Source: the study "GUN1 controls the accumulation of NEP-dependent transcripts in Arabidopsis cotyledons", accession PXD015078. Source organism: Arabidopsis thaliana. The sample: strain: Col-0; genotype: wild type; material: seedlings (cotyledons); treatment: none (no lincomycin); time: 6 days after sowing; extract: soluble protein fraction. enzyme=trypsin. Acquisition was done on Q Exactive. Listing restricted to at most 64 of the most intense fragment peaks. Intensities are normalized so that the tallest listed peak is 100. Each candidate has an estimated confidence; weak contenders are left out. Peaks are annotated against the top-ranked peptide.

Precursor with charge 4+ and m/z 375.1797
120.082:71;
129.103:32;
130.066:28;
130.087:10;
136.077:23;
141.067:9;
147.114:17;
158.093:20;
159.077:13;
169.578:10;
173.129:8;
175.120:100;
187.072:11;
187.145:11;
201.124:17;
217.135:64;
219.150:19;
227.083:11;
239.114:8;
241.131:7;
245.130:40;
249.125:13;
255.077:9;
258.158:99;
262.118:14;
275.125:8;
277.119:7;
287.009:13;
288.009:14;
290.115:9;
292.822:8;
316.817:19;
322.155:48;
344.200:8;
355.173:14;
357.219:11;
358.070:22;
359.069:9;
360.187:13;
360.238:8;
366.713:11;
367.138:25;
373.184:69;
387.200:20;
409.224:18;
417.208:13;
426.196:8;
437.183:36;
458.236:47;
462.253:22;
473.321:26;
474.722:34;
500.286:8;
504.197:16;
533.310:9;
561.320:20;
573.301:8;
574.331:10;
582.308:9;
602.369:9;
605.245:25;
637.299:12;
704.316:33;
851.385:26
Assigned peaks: 120.08 [imm F] | 158.09 [y1-17] | 175.12 [y1] | 217.14 [a2] | 245.13 [b2] | 258.16 [y2-64] | 316.82 [b8^3+] | 322.16 [y2] | 344.20 [b3] | 360.19 [b6^2+] | 367.14 [internal HND] | 373.18 [y3-64] | 417.21 [b7^2+] | 437.18 [y3] | 474.72 [b8^2+] | 504.20 [internal HHND] | 582.31 [b5]
Leading candidate: PFVTHHNDLDM(+15.99)R
Confidence: 99%
PTMs: oxidation on M11
Chemical formula: C64H96N20O20S
Matched intensity: 49%
Bonds covered: 9 of 11
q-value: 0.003
Order not fixed by the main ion series: P1-F2, T4-H5